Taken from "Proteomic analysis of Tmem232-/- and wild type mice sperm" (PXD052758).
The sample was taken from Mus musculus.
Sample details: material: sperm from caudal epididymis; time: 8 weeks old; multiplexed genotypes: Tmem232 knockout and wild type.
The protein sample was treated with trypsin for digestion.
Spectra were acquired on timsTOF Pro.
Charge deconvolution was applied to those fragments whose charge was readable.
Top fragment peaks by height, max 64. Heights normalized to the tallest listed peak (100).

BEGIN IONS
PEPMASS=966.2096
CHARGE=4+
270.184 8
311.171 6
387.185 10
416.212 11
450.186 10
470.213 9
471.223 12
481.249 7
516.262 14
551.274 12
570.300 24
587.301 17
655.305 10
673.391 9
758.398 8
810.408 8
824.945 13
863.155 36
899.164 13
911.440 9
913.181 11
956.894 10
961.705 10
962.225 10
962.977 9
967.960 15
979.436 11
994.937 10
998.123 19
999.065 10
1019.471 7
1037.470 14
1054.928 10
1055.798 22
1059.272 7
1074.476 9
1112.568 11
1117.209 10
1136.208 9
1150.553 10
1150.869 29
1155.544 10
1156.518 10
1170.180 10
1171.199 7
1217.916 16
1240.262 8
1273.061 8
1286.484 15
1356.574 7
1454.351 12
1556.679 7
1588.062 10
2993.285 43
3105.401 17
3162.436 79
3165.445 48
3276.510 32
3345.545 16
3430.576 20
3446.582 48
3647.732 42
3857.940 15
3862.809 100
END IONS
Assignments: 551.274: y9++ | 911.440: y15++ | 1019.471: y17++ | 3105.401: y26 | 3162.436: y27 | 3647.732: y32 | 516.262: b5 | 587.301: b6 | 998.123: b27+++ | 3430.576: y30-NH3 | 961.705: parent-H2O++++
Rank 1: DVTVTAIGIGDMFHETHESEN[Deamidated]LYSIAC[Carbamidomethyl]DKPQQVR
Match probability: 0.60
Measured neutral mass: 3860.809 Da